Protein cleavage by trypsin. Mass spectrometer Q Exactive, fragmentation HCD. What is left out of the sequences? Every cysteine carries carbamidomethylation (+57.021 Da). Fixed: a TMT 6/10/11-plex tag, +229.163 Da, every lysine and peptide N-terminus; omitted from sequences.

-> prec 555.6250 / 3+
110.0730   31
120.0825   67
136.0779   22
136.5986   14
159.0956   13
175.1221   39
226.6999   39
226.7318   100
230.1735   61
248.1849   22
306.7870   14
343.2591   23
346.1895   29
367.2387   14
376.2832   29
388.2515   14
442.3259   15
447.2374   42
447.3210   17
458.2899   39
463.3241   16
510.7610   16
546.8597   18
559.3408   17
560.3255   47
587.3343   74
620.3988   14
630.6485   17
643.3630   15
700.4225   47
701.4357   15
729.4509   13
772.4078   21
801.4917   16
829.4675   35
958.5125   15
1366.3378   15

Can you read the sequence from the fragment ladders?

Precursor (3+) at m/z 555.6250: neutral mass 1663.853 Da.

y series, reading in from the C-terminus, initial value water plus a proton (19.018):
y1 175.1221: +156.1043 = R
y3 346.1895: +171.0674 = a gap that could be G + N
y4 447.2374: +101.0479 = T
y5 560.3255: +113.0881 = L/I
Step from the last y ion to MH+: 1104.53 = a stretch of undetermined residues

Series: b; read from: N-terminus; start: a proton (1.007):
b1 343.2591: +342.2518 = L/I with the terminal +229.16
b2 458.2899: +115.0308 = D
b3 587.3343: +129.0444 = E
b4 700.4225: +113.0882 = L/I
b5 829.4675: +129.0450 = E
b6 958.5125: +129.0450 = E

Joining the ladders at b 958.5125 and y 560.3255: 147.03 = M(+15.99)

Putting the steps together: LDELEEM[Oxidation]LT{171.0674}R. This is not a full sequence. Mass does not tell L from I, so L stands for either.

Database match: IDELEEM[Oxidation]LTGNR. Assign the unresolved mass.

- GN: calculated 171.064, observed 171.0674
Total: 1663.829 Da calculated, 1663.853 Da from the precursor.

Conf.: 99%
Peak annotations: y1+ at 175.1221, whole tag at 230.1735, b1+ at 343.2591, y3+ at 346.1895, y4+ at 447.2374, b2+ at 458.2899, a3+ at 559.3408, y5+ at 560.3255, b3+ at 587.3343, y6-CH4SO+ at 643.3630, b4+ at 700.4225, b4+ iso1 at 701.4357, y7-CH4SO+ at 772.4078, b5+ at 829.4675, b6+ at 958.5125